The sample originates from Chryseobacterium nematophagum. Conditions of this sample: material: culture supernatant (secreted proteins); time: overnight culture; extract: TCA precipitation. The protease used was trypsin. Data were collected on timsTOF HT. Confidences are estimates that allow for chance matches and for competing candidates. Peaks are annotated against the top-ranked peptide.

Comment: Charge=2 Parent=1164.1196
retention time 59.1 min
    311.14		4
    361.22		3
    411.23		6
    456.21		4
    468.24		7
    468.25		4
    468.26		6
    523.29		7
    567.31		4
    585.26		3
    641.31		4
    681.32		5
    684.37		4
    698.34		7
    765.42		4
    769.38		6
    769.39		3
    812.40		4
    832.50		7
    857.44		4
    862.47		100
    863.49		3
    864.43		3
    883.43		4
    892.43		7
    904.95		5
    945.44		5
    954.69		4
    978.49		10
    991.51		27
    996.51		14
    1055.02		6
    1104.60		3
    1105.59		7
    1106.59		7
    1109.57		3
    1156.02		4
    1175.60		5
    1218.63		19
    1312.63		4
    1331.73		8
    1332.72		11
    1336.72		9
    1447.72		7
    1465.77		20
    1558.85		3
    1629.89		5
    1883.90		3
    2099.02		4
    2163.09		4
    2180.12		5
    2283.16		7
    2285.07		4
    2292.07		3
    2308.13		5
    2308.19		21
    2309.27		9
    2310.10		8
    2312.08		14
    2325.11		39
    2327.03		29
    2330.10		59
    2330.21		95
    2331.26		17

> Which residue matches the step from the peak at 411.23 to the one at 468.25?
gap=57.02; residue=glycine (G); residue mass=57.02

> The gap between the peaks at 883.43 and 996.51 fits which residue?
Spacing 113.08 -> leucine or isoleucine (L/I), residue mass 113.08.

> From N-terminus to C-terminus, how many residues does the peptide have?
22 residues long.

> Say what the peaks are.
411.23 y3 +TYK
468.25 y4 +G
567.31 y5 +V
765.42 y7 +PT
862.47 y8 +P
991.51 y9 +E
1104.60 y10 +L
1218.63 y11 +N
1331.73 y12 +L
1558.85 y14 +NI
1629.89 y15 +A
456.21 b5
585.26 b6 +E
698.34 b7 +I
769.38 b8 +A
883.43 b9 +N
996.51 b10 +I
1336.72 b13 +LNL
1465.77 b14 +E
681.32 b7-17
978.49 b10-18
2163.09 b21-18

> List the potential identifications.
GNGNLEIANILNLEPPTVGTYK
How sure: near certain, 99%

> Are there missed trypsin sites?
None.

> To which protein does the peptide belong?
DNA-binding response regulator (D1632_06150, A0A3M7LAK0), residues 160 to 181; the same sequence is also encoded elsewhere (other genes: 1).

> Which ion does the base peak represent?
mz=862.47; ion=y8; description=the last 8 residues (PPTVGTYK), charge 1+

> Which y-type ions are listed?
y3, y4, y5, y7, y8, y9, y10, y11, y12, y14 and y15.